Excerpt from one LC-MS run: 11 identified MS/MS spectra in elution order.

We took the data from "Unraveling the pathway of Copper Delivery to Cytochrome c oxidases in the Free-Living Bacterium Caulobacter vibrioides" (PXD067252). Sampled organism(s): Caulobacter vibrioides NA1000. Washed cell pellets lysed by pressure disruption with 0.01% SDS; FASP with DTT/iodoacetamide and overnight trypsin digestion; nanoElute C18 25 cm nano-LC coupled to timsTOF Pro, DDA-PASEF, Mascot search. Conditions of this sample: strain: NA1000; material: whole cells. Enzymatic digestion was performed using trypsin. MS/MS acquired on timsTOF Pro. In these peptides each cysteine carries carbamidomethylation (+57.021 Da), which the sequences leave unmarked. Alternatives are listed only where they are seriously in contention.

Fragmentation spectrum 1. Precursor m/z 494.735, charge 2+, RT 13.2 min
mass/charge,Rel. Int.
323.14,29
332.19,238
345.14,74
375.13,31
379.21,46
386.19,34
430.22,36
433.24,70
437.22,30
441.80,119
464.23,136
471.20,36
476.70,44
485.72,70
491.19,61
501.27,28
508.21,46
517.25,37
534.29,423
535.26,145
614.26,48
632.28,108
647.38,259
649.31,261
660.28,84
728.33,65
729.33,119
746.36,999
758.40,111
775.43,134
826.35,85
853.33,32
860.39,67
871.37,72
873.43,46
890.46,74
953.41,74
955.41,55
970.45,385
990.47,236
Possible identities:
#1 QNPNAMASR	0.99
What each peak is: [(464.23, "y4"), (535.26, "y5"), (649.31, "y6"), (746.36, "y7"), (517.25, "y5-H2O"), (632.28, "y6-NH3"), (729.33, "y7-NH3"), (323.14, "b3-NH3"), (508.21, "b5-NH3")]

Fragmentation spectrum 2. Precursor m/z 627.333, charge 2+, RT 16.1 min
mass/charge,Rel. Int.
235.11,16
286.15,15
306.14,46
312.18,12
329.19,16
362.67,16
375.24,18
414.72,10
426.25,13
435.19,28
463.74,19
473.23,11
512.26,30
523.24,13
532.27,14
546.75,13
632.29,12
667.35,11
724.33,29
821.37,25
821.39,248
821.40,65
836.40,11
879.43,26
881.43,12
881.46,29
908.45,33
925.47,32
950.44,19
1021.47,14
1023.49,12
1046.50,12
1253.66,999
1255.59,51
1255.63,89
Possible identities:
#1 ATRPPGSPDVTR	0.90
What each peak is: [(375.24, "y3"), (414.72, "y8(2+)"), (925.47, "y9"), (329.19, "b3"), (426.25, "b4"), (667.35, "b7"), (879.43, "b9"), (908.45, "y9-NH3"), (1253.66, "precursor")]
Probable second peptide in the scan: YAAEPPDAEHR [z=2] - b2 235.11, b3 306.14, y2 312.18, y4 512.26, y6 724.33, y7 821.39, y9 1021.47

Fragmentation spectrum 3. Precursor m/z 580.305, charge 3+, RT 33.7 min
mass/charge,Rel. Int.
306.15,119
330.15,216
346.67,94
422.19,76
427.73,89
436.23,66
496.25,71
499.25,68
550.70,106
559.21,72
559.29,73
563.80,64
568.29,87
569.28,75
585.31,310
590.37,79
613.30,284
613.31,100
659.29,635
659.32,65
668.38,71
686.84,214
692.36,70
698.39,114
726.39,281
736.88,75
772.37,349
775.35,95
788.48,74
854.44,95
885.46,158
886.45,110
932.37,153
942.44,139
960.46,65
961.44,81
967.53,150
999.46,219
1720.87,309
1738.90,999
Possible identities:
#1 QREQALQLLTHDMR	0.90
What each peak is: [(659.29, "y5"), (330.15, "y5(2+)"), (772.37, "y6"), (885.46, "y7"), (563.80, "y9(2+)"), (613.31, "b5"), (726.39, "b6"), (854.44, "b7"), (427.73, "b7(2+)"), (967.53, "b8"), (585.31, "a5"), (698.39, "a6"), (1738.90, "precursor")]

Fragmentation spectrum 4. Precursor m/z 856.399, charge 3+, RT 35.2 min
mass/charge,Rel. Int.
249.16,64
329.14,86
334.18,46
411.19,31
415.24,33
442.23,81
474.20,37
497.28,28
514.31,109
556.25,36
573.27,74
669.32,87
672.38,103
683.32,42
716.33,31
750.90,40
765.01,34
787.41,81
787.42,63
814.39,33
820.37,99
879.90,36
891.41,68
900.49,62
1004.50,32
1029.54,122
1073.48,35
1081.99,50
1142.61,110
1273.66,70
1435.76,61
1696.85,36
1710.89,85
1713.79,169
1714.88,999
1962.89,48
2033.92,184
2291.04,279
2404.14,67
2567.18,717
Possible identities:
#1 YLGAEAGFHACEASVLAHGGMGYAK	0.90
What each peak is: [(683.32, "y7"), (820.37, "y8"), (891.41, "y9"), (1004.50, "y10"), (879.90, "y17(2+)"), (1962.89, "y19"), (2033.92, "y20"), (1081.99, "y21(2+)"), (2291.04, "y23"), (2404.14, "y24"), (334.18, "b3"), (1073.48, "y21-NH3(2+)"), (249.16, "a2"), (2567.18, "precursor"), (329.14, "int(GAEA)")]

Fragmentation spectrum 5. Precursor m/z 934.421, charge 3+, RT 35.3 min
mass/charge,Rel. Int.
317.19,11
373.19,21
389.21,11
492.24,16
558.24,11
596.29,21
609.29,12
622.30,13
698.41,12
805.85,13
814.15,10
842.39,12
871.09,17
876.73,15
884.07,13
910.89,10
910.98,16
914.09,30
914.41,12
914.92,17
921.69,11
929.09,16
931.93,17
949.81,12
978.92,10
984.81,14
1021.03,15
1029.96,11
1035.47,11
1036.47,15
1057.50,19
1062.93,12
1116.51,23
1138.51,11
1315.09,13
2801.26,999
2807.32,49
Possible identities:
#1 VGEFHYLHHAPDGGFYDNPAEMAAR	0.90
What each peak is: [(317.19, "y3"), (373.19, "y7(2+)"), (805.85, "y15(2+)"), (1116.51, "y20(2+)"), (492.24, "b8(2+)"), (596.29, "b10(2+)"), (914.41, "b16(2+)"), (842.39, "y8-NH3"), (2801.26, "precursor"), (914.92, "b16(2+) isotope")]

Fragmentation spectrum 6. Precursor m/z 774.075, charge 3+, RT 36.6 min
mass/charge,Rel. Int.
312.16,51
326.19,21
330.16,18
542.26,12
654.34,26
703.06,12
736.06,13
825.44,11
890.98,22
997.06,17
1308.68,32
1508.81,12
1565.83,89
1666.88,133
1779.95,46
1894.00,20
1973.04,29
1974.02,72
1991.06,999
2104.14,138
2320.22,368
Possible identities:
#1 DTLPNLTGTVHAWRPQGSLTR	0.90
What each peak is: [(1308.68, "y11"), (1508.81, "y13"), (1565.83, "y14"), (1666.88, "y15"), (1779.95, "y16"), (1894.00, "y17"), (1991.06, "y18"), (2104.14, "y19"), (330.16, "b3"), (654.34, "b6"), (1973.04, "y18-H2O"), (1974.02, "y18-NH3"), (312.16, "b3-H2O"), (2320.22, "precursor")]

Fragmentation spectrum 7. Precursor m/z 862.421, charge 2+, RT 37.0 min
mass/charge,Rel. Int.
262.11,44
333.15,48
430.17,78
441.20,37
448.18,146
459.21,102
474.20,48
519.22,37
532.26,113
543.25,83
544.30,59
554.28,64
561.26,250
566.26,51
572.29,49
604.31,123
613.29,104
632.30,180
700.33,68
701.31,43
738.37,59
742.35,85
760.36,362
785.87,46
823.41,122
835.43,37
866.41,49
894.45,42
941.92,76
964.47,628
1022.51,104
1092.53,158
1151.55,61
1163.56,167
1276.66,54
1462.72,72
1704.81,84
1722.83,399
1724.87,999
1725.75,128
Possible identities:
#1 GGFADLAQPESAEIYR	0.90
What each peak is: [(738.37, "y6"), (964.47, "y8"), (1092.53, "y9"), (1163.56, "y10"), (1276.66, "y11"), (1462.72, "y13"), (262.11, "b3"), (448.18, "b5"), (561.26, "b6"), (632.30, "b7"), (760.36, "b8"), (430.17, "b5-H2O"), (543.25, "b6-H2O"), (742.35, "b8-H2O"), (604.31, "a7")]

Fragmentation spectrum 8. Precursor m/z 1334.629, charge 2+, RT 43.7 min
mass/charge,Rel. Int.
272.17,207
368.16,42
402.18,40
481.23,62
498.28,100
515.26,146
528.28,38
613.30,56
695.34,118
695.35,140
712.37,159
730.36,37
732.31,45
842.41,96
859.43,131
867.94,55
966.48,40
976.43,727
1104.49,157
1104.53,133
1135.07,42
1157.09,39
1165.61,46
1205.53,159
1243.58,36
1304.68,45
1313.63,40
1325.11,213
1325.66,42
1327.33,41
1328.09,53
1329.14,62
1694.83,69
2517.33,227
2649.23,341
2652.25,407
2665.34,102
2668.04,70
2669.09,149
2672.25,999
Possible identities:
#1 QGQALDVFYVQDVTGAPFGCENPR	0.90
What each peak is: [(272.17, "y2"), (515.26, "y4"), (732.31, "y6"), (976.43, "y8"), (1104.49, "y10"), (1205.53, "y11"), (613.30, "b6"), (712.37, "b7"), (859.43, "b8"), (368.16, "b4-NH3"), (481.23, "b5-NH3"), (695.34, "b7-NH3"), (842.41, "b8-NH3"), (1104.53, "b10-NH3")]

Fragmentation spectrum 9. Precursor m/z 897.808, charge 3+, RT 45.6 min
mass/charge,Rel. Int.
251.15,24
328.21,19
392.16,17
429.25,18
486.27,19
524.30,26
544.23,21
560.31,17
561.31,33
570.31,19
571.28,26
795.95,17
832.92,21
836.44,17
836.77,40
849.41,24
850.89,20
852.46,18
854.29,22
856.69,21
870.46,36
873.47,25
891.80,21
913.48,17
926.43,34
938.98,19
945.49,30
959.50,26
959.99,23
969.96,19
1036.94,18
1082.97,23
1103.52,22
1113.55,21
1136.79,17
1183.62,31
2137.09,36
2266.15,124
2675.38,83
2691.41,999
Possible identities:
#1 LAAAVEFIHTATLLHDDVVDGSQLR	0.90
What each peak is: [(560.31, "y5"), (873.47, "y8"), (1103.52, "y10"), (870.46, "y16(2+)"), (938.98, "y17(2+)"), (2137.09, "y19"), (2266.15, "y20"), (852.46, "b16(2+)"), (959.50, "b18(2+)"), (486.27, "y4-NH3"), (891.80, "precursor-H2O(3+)"), (2691.41, "precursor")]

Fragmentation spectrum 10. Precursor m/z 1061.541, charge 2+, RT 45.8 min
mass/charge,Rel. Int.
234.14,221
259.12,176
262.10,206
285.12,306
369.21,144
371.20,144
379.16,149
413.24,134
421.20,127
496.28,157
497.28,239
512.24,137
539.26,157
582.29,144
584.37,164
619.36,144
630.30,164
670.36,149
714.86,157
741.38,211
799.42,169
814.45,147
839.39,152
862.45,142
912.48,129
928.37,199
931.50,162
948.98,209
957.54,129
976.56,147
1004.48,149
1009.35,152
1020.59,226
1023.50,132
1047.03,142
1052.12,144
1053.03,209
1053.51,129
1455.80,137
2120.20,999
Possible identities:
#1 LLGEWAAGLMGLATAEEYAR	0.90
What each peak is: [(839.39, "y7"), (1023.50, "y9"), (413.24, "b4"), (670.36, "b6"), (741.38, "b7"), (1053.03, "precursor-NH3(2+)")]

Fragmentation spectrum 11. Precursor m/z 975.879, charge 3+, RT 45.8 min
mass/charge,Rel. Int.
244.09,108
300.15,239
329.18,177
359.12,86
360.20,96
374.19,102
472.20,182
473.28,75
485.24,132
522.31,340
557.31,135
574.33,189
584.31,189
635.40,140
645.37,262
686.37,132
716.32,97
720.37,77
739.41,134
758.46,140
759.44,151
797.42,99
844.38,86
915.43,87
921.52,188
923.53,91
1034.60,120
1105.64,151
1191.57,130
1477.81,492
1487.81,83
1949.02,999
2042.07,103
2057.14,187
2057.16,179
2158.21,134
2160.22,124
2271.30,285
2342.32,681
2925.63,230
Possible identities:
#1 IADQGVAITPDLLILADNACLILPLHR	0.90
What each peak is: [(522.31, "y4"), (635.40, "y5"), (2057.16, "y18"), (2158.21, "y19"), (2271.30, "y20"), (2342.32, "y21"), (300.15, "b3"), (485.24, "b5"), (584.31, "b6"), (1487.81, "y13-H2O"), (2925.63, "precursor")]